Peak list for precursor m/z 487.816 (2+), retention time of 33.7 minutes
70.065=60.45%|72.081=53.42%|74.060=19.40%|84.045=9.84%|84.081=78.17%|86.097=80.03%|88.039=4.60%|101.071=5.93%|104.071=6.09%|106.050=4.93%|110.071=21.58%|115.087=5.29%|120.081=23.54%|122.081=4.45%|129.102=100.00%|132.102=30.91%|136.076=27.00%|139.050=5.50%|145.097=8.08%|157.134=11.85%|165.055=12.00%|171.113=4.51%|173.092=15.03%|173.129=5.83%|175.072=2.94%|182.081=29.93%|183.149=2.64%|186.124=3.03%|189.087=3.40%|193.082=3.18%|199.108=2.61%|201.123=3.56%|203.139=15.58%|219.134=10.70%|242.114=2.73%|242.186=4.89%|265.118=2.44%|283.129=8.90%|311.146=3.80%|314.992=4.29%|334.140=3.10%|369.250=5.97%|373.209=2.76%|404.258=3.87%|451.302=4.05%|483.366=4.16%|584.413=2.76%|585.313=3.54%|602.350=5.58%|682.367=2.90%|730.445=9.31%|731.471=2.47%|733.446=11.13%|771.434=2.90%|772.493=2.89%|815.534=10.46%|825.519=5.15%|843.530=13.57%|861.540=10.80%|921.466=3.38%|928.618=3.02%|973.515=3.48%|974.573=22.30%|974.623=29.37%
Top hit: IKKITSTAL [0.99]
Calculated monoisotopic mass: 973.6172 Da | Cleavages seen: 6 of 8 | Source protein: Ribosomal protein S6 kinase alpha-3 (RPS6KA3, P51812) | Protein positions: 732-740
Peak assignments:
immonium L/I: 86.097
immonium K-17: 84.081
y1: 132.102
p: 974.623
immonium T: 74.060
y2: 203.139
b8: 843.530
y7: 733.446
y8: 861.540
a8: 815.534
b8-18: 825.519
b2: 242.186
b4: 483.366
b7: 772.493
b5: 584.413
y4-18: 373.209

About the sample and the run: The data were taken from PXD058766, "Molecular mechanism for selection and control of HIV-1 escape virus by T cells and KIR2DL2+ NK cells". Organisms in this study: Homo sapiens and Human immunodeficiency virus 1. The sample: strain: CD4.221-C*12:02; material: B lymphoblastoid cells; treatment: HIV-1 NL4-3 PolV472A infection; genotype: virus Pol V472A mutant; time: 3 days post infection; extract: HLA class I peptides (W6/32 immunoprecipitation); fraction: even fraction pool. The peptides under study were measured in the absence of a protease digestion step. The instrument in this experiment was Q Exactive HF.